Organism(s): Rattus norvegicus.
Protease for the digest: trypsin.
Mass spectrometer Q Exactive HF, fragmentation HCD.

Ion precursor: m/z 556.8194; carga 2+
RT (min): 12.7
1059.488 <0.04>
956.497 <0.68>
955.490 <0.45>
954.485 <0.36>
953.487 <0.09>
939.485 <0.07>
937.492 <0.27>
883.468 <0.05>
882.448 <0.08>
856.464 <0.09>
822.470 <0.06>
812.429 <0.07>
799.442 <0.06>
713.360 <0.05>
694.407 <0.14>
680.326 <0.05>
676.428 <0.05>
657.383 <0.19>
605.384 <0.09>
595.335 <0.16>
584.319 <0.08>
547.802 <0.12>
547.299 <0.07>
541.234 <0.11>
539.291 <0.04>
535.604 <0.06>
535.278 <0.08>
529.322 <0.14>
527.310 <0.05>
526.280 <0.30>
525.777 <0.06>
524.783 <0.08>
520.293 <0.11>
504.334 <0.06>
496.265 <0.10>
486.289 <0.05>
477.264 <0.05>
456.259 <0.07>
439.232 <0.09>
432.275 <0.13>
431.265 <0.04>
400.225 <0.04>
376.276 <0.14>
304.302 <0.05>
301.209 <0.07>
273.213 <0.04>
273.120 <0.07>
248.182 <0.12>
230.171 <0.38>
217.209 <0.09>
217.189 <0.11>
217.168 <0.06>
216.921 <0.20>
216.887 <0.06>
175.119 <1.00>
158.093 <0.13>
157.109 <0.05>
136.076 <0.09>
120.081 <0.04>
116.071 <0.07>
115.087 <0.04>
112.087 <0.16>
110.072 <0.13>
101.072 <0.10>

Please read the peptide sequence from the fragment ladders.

The neutral mass calculated from the precursor m/z 556.8194 and charge 2+ is 1111.624 Da.

Starting from water plus a proton (19.018), the y series reads from the C-terminus:
y1 175.119: +156.101 = R
y 456.259: +281.140 = unidentified residues
y 584.319: +128.060 = Q
y 713.360: +129.041 = E
y 812.429: +99.069 = V
Step from the last y ion to MH+: 300.20 = A with the terminal +229.16

Here is the b series, read from the N-terminus and starting from a proton (1.007):
b1 301.209: +300.202 = A with the terminal +229.16
b3 529.322: +228.113 = a gap consistent with D + L/I, or E + V, or M + P
b4 657.383: +128.061 = Q

Reading, N- to C-terminus: [TMT6plex]-AVEQ[281.140 Da]R (unresolved stretches are given as masses).

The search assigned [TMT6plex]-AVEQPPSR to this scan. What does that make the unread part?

281.140 = PPS (calculated 281.138)
Calculated mass 1111.619 Da; observed 1111.624 Da.

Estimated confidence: confident
Fragment assignments:
175.119: y1
456.259: y4
584.319: y5
713.360: y6
812.429: y7
301.209: b1
529.322: b3
657.383: b4
157.109: y1-H2O
158.093: y1-NH3
439.232: y4-NH3
273.213: a1
101.072: imm Q
112.087: imm R-NH3
230.171: whole tag